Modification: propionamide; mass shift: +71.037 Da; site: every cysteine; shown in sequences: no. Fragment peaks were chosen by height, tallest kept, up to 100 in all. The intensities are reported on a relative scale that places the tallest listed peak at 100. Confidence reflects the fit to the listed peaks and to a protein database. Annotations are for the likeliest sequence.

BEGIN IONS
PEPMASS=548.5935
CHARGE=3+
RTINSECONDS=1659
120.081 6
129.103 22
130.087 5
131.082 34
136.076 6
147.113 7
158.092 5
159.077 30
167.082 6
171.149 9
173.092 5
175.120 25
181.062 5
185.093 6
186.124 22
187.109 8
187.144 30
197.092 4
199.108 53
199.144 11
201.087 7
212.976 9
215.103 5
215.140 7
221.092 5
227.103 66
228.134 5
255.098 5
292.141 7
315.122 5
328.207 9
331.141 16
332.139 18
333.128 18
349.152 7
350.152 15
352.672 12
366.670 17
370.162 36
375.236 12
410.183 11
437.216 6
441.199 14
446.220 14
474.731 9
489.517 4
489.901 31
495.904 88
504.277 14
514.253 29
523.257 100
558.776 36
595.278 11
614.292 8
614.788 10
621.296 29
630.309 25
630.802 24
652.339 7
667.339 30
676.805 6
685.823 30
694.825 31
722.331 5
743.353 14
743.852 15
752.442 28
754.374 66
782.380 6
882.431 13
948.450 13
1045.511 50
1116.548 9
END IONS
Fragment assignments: 131.082 [a2+], 136.076 [imm Y], 158.092 [y1-NH3+], 159.077 [b2+], 167.082 [int(SP-H2O)], 175.120 [y1+], 185.093 [int(SP)], 187.109 [int(E(+14.02)A-CO)], 197.092 [int(E(+14.02)A-H2O)], 199.108 [int(PE-CO)], 215.103 [int(E(+14.02)A)], 227.103 [int(PE)], 228.134 [a3+], 292.141 [int(PGH)], 370.162 [int(PEE(+14.02))], 375.236 [y3+], 437.216 [y7-H2O++], 441.199 [int(PEE(+14.02)A)], 446.220 [y7++], 474.731 [y8++], 495.904 [y13+++], 504.277 [y4+], 514.253 [y9-H2O++], 523.257 [y9++], 558.776 [y10++], 621.296 [y11-H2O++], 630.309 [y11++], 667.339 [y5+], 685.823 [y12-H2O++], 694.825 [y12++], 743.353 [y13++], 743.852 [y13++ M+1], 754.374 [y6+], 948.450 [y8+], 1045.511 [y9+], 1116.548 [y10+]
Peptide candidates:
* ASPEE(+14.02)APGHSYESLR (80%)
* ASPE(+14.02)EAPGHSYESLR (5%)
These differ only in where the modification sits.
Precursor neutral mass: 1642.759 Da

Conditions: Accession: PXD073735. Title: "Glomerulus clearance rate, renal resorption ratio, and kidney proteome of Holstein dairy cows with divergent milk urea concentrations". Sample species: Bos taurus. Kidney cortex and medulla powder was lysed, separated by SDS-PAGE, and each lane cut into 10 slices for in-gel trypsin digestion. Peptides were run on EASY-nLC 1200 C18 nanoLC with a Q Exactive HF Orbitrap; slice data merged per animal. Recorded for this sample: strain: German Holstein; material: kidney cortex and medulla; medium: total mixed ration, 15% crude protein. Proteins were subjected to digestion with trypsin. The spectra were recorded on Q Exactive HF.